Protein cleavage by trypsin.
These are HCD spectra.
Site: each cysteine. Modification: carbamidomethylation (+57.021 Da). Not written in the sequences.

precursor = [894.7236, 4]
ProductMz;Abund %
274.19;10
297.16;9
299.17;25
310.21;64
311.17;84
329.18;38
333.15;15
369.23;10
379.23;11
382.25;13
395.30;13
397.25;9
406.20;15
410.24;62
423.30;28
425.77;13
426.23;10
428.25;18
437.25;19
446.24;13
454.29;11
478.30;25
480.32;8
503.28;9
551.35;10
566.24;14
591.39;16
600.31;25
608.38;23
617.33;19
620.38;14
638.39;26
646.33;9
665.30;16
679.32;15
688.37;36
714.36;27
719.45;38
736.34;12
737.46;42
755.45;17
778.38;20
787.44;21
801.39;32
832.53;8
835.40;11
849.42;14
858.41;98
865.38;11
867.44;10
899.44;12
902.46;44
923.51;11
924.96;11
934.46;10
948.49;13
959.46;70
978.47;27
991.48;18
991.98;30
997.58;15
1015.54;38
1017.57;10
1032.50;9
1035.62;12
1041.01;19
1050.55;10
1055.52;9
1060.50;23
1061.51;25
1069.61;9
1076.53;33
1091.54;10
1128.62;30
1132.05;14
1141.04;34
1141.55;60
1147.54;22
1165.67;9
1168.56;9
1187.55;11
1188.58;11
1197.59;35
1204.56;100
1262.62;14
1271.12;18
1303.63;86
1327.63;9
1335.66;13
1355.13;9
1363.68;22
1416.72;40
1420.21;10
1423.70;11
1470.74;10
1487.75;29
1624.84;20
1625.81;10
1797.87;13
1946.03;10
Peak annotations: 1204.56 is y11, 858.41 is y7, 1303.63 is y12, 311.17 is b3-H2O, 959.46 is y8, 310.21 is internal VPL, 410.24 is b4-H2O, 1141.55 is y21(2+) 13C, 737.46 is b7, 1416.72 is y13, 329.18 is b3, 719.45 is b7-H2O, 1197.59 is y22(2+), 1141.04 is y21(2+), 1076.53 is y20(2+), 801.39 is y6, 1128.62 is b21-NH3(2+), 1487.75 is y14, 423.30 is internal PLVI, 714.36 is y5, 638.39 is b6, 299.17 is internal IGQ, 600.31 is y4, 1060.50 is y9, 608.38 is internal PLVIGQ, 1147.54 is y10, 1363.68 is y25(2+), 1041.01 is y19(2+), 437.25 is y3, 991.48 is y18(2+), 428.25 is b4, 1271.12 is y23(2+), 333.15 is internal GQF, 620.38 is b6-H2O, 1262.62 is y23-NH3(2+), 1132.05 is y21-H2O(2+), 446.24 is internal IGQF, 1035.62 is b10, 924.96 is y17-H2O(2+), 1188.58 is y22-H2O(2+), 274.19 is y2, 1470.74 is y14-NH3, 1420.21 is y26(2+), 1032.50 is y19-NH3(2+), 397.25 is internal SVPL, 1355.13 is y25-NH3(2+), 1165.67 is b11-NH3, 480.32 is internal PLVIG, 832.53 is b8-H2O
Putative IDs: {"IQSVPLVIGQFLEAVDQNHAIVGSTTGSNYYVR": "99%"}
Precursor mass error: +6.5 ppm | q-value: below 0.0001 | Precursor neutral mass: 3574.865 Da | Stretches of unproven order: I1-S3, P5-L6, G9-Q10, D16-H19, V32-R33